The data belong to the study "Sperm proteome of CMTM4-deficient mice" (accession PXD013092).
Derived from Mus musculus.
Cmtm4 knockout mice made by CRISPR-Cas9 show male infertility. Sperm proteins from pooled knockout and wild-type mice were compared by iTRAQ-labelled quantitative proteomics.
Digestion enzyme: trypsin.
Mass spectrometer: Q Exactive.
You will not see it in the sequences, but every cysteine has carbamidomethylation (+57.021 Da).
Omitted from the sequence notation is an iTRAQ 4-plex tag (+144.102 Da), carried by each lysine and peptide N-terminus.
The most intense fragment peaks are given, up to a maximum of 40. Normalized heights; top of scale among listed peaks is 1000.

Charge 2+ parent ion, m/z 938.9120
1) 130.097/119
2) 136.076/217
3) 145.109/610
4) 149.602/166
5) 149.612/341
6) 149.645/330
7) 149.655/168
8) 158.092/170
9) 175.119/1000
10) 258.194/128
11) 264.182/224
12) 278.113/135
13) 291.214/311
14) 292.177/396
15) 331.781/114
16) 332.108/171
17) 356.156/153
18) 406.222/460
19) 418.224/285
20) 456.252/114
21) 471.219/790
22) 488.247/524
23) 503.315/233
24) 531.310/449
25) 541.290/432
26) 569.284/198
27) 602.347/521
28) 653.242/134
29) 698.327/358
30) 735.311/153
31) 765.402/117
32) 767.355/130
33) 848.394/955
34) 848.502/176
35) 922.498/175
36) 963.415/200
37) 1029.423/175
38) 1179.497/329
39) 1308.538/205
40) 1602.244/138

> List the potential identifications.
FNYESEDISCPSER
Chance of being right: 99%

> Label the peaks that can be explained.
m/z 136.076: imm Y
m/z 145.109: intact tag
m/z 158.092: y1-NH3
m/z 175.119: y1
m/z 264.182: a1
m/z 278.113: int NY
m/z 292.177: b1
m/z 332.108: int SED
m/z 406.222: b2
m/z 471.219: y4-NH3
m/z 488.247: y4
m/z 541.290: a3
m/z 569.284: b3
m/z 698.327: b4
m/z 735.311: y6
m/z 767.355: b5-H2O
m/z 848.394: y7
m/z 963.415: y8
m/z 1029.423: b7
m/z 1179.497: y10
m/z 1308.538: y11

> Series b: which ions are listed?
b1, b2, b3, b4 and b7.

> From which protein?
Anoctamin-6 (Ano6, Q6P9J9), residues 253 to 266.